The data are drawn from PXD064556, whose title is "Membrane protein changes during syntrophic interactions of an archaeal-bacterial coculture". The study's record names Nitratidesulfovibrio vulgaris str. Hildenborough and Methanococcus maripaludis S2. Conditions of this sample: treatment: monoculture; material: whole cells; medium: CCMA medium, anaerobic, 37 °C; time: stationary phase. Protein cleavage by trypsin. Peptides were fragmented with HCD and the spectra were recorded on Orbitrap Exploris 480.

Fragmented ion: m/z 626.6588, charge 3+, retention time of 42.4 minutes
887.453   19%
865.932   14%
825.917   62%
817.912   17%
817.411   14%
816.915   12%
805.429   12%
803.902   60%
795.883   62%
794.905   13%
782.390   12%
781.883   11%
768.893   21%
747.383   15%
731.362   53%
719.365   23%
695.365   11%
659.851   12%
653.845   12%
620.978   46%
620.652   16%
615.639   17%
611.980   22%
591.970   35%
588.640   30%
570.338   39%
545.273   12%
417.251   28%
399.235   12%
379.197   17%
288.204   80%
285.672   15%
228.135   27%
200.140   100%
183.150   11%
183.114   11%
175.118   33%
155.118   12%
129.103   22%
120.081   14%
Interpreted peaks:
- y1, 175.118
- y2, 288.204
- y3, 417.251
- y11++, 653.845
- y12++, 719.365
- y13++, 768.893
- y14++, 825.917
- y15+++, 588.640
- b2, 228.135
- y3-H2O, 399.235
- y14-H2O++, 816.915
- y14-NH3++, 817.411
- a2, 200.140
- p-H2O+++, 620.652
- p-NH3+++, 620.978
- y14-NH3++ isotope, 817.912
Proposed peptide: NINVMIPLVTNVDEIR with a potassium ion in place of a proton (+37.956 Da); the site is not settled (40%)